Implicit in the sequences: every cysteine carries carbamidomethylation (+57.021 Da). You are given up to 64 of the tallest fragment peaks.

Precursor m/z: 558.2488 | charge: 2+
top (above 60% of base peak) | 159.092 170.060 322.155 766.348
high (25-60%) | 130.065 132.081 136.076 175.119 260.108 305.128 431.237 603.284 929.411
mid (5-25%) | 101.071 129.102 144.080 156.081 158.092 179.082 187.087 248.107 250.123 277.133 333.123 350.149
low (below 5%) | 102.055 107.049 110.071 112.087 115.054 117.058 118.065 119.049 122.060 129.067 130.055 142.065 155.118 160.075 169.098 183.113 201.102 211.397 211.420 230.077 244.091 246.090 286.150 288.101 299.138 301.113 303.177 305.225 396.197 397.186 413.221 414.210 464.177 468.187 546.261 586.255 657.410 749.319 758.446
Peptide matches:
1) WYYGDQQR 99%
Mass error: -0.1 ppm | Explained intensity: 53% | From protein: Trigger factor (tig, Q0KBK5) | Position in protein: 402-409 | Protein's organism: Cupriavidus necator | Order taken from the database: none
Fragment ions: Q immonium = 101.071, R-NH3 immonium = 112.087, Y immonium = 136.076, y1-NH3 = 158.092, W immonium = 159.092, y1 = 175.119, internal-DQ = 244.091, y2-NH3 = 286.150, internal-GDQ = 301.113, y2 = 303.177, a2 = 322.155, b2 = 350.149, y3-NH3 = 414.210, y3 = 431.237, internal-YGDQ = 464.177, y4 = 546.261, y5-NH3 = 586.255, y5 = 603.284, y6-NH3 = 749.319, y6 = 766.348, y7 = 929.411

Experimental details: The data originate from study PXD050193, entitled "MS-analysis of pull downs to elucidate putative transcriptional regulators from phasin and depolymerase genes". Sample organism: Cupriavidus necator H16. Conditions of this sample: strain: Re2058/pCB113 (derived from H16); material: promoter pull-down eluate from crude protein extract; medium: mineral salts medium with canola oil and urea; treatment: promoter DNA pull-down. The proteins were cleaved with trypsin. Run on Q Exactive HF. Fragment peaks have been charge-reduced to 1+ wherever their charge could be determined.